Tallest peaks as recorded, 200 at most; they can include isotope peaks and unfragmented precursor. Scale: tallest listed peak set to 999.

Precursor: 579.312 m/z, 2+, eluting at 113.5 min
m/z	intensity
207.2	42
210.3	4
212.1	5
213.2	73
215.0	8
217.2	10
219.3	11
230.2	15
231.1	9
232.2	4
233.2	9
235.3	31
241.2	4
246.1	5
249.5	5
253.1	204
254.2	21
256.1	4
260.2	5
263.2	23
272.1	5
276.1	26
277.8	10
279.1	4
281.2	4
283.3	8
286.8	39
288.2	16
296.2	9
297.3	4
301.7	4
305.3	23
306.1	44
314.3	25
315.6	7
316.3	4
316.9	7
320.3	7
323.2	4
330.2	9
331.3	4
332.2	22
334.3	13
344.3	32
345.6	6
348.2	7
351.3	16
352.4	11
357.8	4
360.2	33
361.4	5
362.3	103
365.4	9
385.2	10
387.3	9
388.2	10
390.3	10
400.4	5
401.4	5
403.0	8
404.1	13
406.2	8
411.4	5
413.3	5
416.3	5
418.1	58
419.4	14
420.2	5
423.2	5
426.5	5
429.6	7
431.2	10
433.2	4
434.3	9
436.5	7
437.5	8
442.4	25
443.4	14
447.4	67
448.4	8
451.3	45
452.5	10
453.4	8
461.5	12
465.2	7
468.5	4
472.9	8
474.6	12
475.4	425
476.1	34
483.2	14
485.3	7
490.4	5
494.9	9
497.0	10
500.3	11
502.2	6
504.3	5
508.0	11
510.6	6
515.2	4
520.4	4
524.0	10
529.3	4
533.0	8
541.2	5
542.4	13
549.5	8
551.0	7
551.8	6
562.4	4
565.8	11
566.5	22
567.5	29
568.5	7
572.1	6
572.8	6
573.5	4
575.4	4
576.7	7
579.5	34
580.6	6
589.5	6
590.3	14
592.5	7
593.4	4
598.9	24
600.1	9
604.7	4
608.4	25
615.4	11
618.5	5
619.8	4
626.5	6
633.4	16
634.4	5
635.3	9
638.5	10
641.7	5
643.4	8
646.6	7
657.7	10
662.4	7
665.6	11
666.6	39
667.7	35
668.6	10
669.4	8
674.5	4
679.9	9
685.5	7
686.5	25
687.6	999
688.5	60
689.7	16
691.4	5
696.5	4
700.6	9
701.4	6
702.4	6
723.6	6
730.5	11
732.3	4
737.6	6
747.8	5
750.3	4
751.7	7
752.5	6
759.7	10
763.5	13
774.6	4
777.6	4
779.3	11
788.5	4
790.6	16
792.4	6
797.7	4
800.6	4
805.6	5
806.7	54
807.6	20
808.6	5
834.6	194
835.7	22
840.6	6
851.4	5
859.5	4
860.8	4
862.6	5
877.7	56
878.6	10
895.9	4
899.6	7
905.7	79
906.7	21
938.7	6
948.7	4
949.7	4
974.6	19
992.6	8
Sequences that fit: {"(tmtpro)-GLPDFASF": "95%"}
Formula: C49[13C]7H81N9[15N]2O15 | Calculated monoisotopic mass: 1156.6089 Da | Intensity explained: 53% | Cleavages seen: 5 of 7
Fragment matches: 253.1 -> y2 | 362.3 -> b1 | 475.4 -> b2 | 687.6 -> b4 | 834.6 -> b5 | 905.7 -> b6 | 235.3 -> y2-H2O | 447.4 -> a2 | 806.7 -> a5 | 877.7 -> a6 | 688.5 -> b4 isotope | 835.7 -> b5 isotope | 906.7 -> b6 isotope

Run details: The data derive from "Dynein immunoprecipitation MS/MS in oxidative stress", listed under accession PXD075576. The sample comes from Homo sapiens. Proteins were proteolysed with trypsin. MS2 spectra: HCD, acquired on Orbitrap Eclipse. Low-resolution MS/MS; allow 0.5 m/z on fragment masses.